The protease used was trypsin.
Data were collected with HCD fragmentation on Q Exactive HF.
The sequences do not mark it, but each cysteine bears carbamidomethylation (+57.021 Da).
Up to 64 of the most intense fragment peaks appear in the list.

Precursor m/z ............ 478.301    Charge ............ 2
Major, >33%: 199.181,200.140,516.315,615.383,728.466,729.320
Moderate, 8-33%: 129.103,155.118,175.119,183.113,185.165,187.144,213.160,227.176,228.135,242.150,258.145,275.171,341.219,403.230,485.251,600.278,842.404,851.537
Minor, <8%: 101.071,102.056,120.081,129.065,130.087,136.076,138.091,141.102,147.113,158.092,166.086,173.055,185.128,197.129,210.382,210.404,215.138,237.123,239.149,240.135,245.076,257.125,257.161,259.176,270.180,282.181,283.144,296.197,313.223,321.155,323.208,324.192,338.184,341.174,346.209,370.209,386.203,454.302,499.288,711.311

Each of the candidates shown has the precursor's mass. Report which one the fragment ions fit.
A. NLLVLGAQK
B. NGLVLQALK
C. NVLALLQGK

Best fit: A

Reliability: almost certain, 99%
Assignments: a2 at 200.140; y7 at 728.466; y6 at 615.383; y5 at 516.315; b2 at 228.135; y4 at 403.230; b3 at 341.219; int LGA at 242.150; y2-NH3 at 258.145; int LV-CO at 185.165; y1-H2O at 129.103; y2 at 275.171; int LV at 213.160; y1 at 147.113; y2-H2O at 257.161; int LGAQ at 370.209; Imm-Q at 101.071; y3 at 346.209; b3-NH3 at 324.192; b3-H2O at 323.208; int GAQ at 257.125; y4-NH3 at 386.203; y1-NH3 at 130.087; int VLG at 270.180; int GA at 129.065; a3 at 313.223; y5-NH3 at 499.288
Probable second peptide in the scan: ILEDFYR, 2+, precursor 478.25. Ions: y1 at 175.119; b2 at 227.176; y2 at 338.184; y3 at 485.251; y4 at 600.278; y5 at 729.320; y6 at 842.404